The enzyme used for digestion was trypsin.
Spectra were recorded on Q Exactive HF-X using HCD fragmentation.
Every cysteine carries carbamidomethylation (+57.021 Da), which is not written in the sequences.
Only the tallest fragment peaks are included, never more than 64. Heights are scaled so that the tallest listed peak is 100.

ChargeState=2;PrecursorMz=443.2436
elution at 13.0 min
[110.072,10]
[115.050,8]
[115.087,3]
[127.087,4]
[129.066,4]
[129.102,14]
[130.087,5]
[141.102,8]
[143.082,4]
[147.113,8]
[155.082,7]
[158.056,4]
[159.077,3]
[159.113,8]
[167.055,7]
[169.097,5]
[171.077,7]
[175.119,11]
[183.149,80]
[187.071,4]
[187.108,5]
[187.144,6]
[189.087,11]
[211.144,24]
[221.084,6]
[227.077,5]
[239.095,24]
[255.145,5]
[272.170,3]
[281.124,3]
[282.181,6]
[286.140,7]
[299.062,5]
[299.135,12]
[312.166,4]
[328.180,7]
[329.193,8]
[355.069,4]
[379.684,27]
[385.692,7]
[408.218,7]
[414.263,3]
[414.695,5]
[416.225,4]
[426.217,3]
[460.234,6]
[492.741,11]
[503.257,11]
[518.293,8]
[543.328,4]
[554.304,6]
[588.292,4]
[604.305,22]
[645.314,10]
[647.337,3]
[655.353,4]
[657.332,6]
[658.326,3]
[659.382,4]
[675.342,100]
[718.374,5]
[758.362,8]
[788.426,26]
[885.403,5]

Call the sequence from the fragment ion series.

Precursor m/z 443.2436 at 2+ works out to 884.473 Da neutral mass.

y ladder from the C-terminus, baseline water + proton = 19.018:
y1 175.119: +156.101 = R
y2 272.170: +97.051 = P
y3 329.193: +57.023 = G
y4 416.225: +87.032 = S
y5 503.257: +87.032 = S
y6 604.305: +101.048 = T
y7 675.342: +71.037 = A
y8 788.426: +113.084 = L/I
Delta mass, final y ion to intact peptide (MH+): 97.05 = P

b-ion series, N-terminus onward, starting at 1.007 (a proton):
b2 211.144: +210.137 = a gap consistent with L/I + P
b3 282.181: +71.037 = A

Match: PIATSSGPR, calculated mass 884.472 Da. Caveat: nothing in these steps tells L from I.

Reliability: 99%
Assignments: int(GP-CO) at 127.087, int(GP) at 155.082, int(TS-H2O) at 171.077, y1 at 175.119, a2 at 183.149, int(TS) at 189.087, b2 at 211.144, y2-NH3 at 255.145, y2 at 272.170, b3 at 282.181, y3-NH3 at 312.166, y3 at 329.193, y4 at 416.225, y5 at 503.257, y6 at 604.305, y7-H2O at 657.332, y7 at 675.342, y8 at 788.426